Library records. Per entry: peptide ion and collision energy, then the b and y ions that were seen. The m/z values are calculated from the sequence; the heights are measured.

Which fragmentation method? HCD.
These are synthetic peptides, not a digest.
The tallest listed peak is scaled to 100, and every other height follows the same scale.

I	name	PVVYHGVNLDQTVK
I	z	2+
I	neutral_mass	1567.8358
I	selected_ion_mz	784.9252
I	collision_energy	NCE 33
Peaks
147.113|30 [y1]
197.128|100 [b2]
246.181|17 [y2]
296.197|71 [b3]
347.229|10 [y3]
459.260|21 [b4]
475.287|19 [y4]
547.785|8 [b10^2]
555.799|43 [y10^2]
590.314|8 [y5]
596.319|29 [b5]
611.814|11 [b11^2]
637.330|19 [y11^2]
653.341|25 [b6]
662.338|6 [b12^2]
686.865|29 [y12^2]
703.398|6 [y6]
736.399|6 [y13^2]
752.409|10 [b7]
817.441|17 [y7]
866.452|13 [b8]
916.510|8 [y8]
973.531|75 [y9]
1094.563|25 [b10]
1110.590|56 [y10]
1222.621|8 [b11]
1273.654|32 [y11]
1372.722|10 [y12]
1422.738|5 [b13]

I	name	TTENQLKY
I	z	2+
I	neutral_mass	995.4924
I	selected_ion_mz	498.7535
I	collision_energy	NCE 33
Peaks
182.081|66 [y1]
203.103|72 [b2]
310.176|86 [y2]
332.145|4 [b3]
408.217|1 [b7^2]
423.260|27 [y3]
446.188|9 [b4]
448.230|8 [y7^2]
551.319|11 [y4]
574.247|16 [b5]
665.362|51 [y5]
687.331|8 [b6]
794.404|100 [y6]
895.452|41 [y7]

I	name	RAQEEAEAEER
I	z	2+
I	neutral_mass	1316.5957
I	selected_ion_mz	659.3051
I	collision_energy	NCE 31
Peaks
175.119|57 [y1]
304.162|100 [y2]
504.241|40 [y4]
614.289|18 [b5]
704.321|13 [y6]
814.369|35 [b7]
833.364|12 [y7]
885.406|25 [b8]
1014.449|81 [b9]
1143.491|33 [b10]
1161.502|30 [y10]

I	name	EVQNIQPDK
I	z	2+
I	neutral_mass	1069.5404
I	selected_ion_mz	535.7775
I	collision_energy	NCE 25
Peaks
147.113|6 [y1]
229.118|12 [b2]
262.140|4 [y2]
357.177|7 [b3]
359.193|100 [y3]
421.722|22 [y7^2]
471.220|6 [b4]
487.251|28 [y4]
584.304|10 [b5]
600.335|16 [y5]
712.362|3 [b6]
714.378|44 [y6]
842.437|39 [y7]

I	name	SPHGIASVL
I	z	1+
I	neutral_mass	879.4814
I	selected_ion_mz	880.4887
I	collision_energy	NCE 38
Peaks
185.092|16 [b2]
231.170|12 [y2]
322.151|100 [b3]
492.257|59 [b5]
563.294|28 [b6]
650.326|16 [b7]
696.404|31 [y7]

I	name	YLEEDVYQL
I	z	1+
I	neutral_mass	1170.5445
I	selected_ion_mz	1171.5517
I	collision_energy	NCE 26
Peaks
260.160|11 [y2]
277.155|10 [b2]
406.197|23 [b3]
423.224|16 [y3]
522.292|2 [y4]
535.240|17 [b4]
637.319|2 [y5]
650.267|70 [b5]
749.335|100 [b6]
766.362|5 [y6]
895.404|4 [y7]
912.399|48 [b7]
1040.457|34 [b8]

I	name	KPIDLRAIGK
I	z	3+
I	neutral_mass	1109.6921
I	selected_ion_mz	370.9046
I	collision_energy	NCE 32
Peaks
147.113|18 [y1]
204.134|33 [y2]
226.155|4 [b2]
317.218|4 [y3]
329.224|81 [y6^2]
339.239|4 [b3]
362.229|1 [b6^2]
386.737|9 [y7^2]
388.255|6 [y4]
397.748|2 [b7^2]
443.279|17 [y8^2]
454.266|15 [b4]
482.801|5 [b9^2]
491.806|60 [y9^2]
544.357|8 [y5]
657.441|58 [y6]
772.468|100 [y7]
885.552|39 [y8]

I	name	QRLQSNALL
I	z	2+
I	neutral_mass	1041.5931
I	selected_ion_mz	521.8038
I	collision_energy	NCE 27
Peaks
132.102|10 [y1]
245.186|16 [y2]
285.167|2 [b2]
364.196|20 [b6^2]
398.251|2 [b3]
399.714|53 [b7^2]
456.257|5 [b8^2]
526.310|8 [b4]
613.342|3 [b5]
727.385|11 [b6]
798.422|100 [b7]
911.506|19 [b8]

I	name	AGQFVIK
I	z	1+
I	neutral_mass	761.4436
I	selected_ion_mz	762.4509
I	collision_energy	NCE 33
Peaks
129.066|10 [b2]
147.113|14 [y1]
257.124|100 [b3]
260.197|26 [y2]
359.265|21 [y3]
404.193|88 [b4]
503.261|51 [b5]
506.334|19 [y4]
616.345|7 [b6]
634.392|3 [y5]
691.414|3 [y6]

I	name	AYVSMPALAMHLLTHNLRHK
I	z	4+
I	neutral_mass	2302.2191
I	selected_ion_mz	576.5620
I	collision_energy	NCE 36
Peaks
147.113|30 [y1]
235.108|100 [b2]
284.172|12 [y2]
334.176|12 [b3]
402.733|12 [y6^2]
440.273|7 [y3]
584.667|23 [y15^3]
634.870|18 [y10^2]
667.400|22 [y5]
700.391|34 [y11^2]
735.909|47 [y12^2]
792.451|36 [y13^2]
804.459|26 [y6]
827.970|42 [y14^2]
876.496|82 [y15^2]
905.506|44 [y7]
942.016|7 [y16^2]
985.532|20 [y17^2]
1018.590|38 [y8]
1131.675|32 [y9]
1268.733|18 [y10]

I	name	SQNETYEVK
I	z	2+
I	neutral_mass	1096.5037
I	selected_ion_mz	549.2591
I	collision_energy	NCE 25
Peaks
147.113|10 [y1]
216.098|60 [b2]
246.181|9 [y2]
330.141|5 [b3]
375.224|5 [y3]
441.714|1 [y7^2]
459.183|4 [b4]
505.743|6 [y8^2]
538.287|7 [y4]
560.231|1 [b5]
639.335|15 [y5]
768.377|15 [y6]
852.337|2 [b7]
882.420|100 [y7]
951.405|2 [b8]

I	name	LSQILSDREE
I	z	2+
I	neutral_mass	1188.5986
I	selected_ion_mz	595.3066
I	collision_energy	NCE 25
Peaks
148.060|7 [y1]
201.123|19 [b2]
277.103|3 [y2]
329.182|77 [b3]
374.677|8 [y6^2]
433.204|10 [y3]
442.266|49 [b4]
495.249|27 [y8^2]
521.780|5 [b9^2]
538.765|8 [y9^2]
548.231|20 [y4]
555.350|13 [b5]
635.263|95 [y5]
642.382|2 [b6]
748.347|100 [y6]
861.431|47 [y7]
913.510|3 [b8]
989.490|12 [y8]
1042.553|2 [b9]
1076.522|13 [y9]

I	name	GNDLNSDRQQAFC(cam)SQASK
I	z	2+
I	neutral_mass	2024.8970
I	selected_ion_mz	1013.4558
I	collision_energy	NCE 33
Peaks
147.113|50 [y1]
172.072|17 [b2]
234.145|100 [y2]
287.099|89 [b3]
305.182|100 [y3]
400.183|17 [b4]
433.241|22 [y4]
520.273|44 [y5]
600.274|17 [b11^2]
655.817|22 [y11^2]
673.808|11 [b12^2]
680.303|56 [y6]
753.823|11 [b13^2]
756.847|11 [y13^2]
813.868|6 [y14^2]
827.372|22 [y7]
870.410|39 [y15^2]
872.386|22 [b8]
898.409|22 [y8]
927.924|17 [y16^2]
1000.444|28 [b9]
1026.467|11 [y9]
1128.503|39 [b10]
1199.540|50 [b11]
1310.627|17 [y11]
1346.608|61 [b12]
1506.639|17 [b13]
1593.671|17 [b14]

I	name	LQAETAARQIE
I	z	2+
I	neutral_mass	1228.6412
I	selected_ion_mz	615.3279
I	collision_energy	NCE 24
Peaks
148.060|5 [y1]
242.150|81 [b2]
261.145|8 [y2]
313.187|19 [b3]
389.203|3 [y3]
421.230|2 [b8^2]
442.230|10 [b4]
485.259|33 [b9^2]
494.757|1 [y9^2]
541.801|21 [b10^2]
543.277|3 [b5]
545.304|9 [y4]
558.786|9 [y10^2]
614.314|3 [b6]
616.341|16 [y5]
685.352|2 [b7]
687.378|16 [y6]
788.426|26 [y7]
841.453|9 [b8]
917.469|23 [y8]
969.511|13 [b9]
988.506|100 [y9]
1082.595|3 [b10]
1116.564|2 [y10]